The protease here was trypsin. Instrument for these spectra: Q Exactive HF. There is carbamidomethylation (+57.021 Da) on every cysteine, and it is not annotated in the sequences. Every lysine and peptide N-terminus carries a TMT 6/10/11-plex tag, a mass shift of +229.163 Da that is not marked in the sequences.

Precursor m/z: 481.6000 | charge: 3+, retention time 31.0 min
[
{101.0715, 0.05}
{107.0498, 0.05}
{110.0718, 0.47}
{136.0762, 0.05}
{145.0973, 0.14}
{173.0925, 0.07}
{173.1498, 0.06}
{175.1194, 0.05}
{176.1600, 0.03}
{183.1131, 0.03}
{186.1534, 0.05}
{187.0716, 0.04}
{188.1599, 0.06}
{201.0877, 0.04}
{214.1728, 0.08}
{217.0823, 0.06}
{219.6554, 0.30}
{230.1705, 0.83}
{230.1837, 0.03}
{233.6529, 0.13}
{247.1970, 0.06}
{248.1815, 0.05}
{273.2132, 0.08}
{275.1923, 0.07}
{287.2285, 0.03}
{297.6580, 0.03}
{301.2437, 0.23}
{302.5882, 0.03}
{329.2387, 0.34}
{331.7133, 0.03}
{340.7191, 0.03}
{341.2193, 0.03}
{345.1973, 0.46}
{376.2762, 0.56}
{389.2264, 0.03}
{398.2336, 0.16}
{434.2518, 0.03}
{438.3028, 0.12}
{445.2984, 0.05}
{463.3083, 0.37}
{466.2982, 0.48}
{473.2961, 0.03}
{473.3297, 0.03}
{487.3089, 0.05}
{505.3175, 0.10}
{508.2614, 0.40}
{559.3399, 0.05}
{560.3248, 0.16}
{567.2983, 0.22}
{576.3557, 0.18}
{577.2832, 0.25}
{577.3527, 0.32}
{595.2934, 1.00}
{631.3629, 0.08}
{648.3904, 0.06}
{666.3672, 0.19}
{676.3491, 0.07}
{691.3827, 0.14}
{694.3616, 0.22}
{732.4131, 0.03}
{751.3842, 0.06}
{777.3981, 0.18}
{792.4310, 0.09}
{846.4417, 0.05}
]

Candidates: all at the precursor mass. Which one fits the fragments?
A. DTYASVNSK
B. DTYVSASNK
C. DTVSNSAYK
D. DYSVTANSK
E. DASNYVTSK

The answer is DYSVTANSK, option D.

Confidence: high
Ions assigned: 595.2934 = b3 | 230.1705 = intact tag | 376.2762 = y1 | 345.1973 = b1 | 508.2614 = b2 | 463.3083 = y2 | 577.3527 = y3 | 577.2832 = b3-H2O | 694.3616 = b4 | 567.2983 = a3 | 666.3672 = a4 | 777.3981 = b5-H2O | 560.3248 = y3-NH3 | 145.0973 = internal-TA-CO | 631.3629 = y4-NH3 | 676.3491 = b4-H2O | 173.0925 = internal-TA | 648.3904 = y4 | 445.2984 = y2-H2O | 559.3399 = y3-H2O | 136.0762 = imm(Y) | 732.4131 = y5-NH3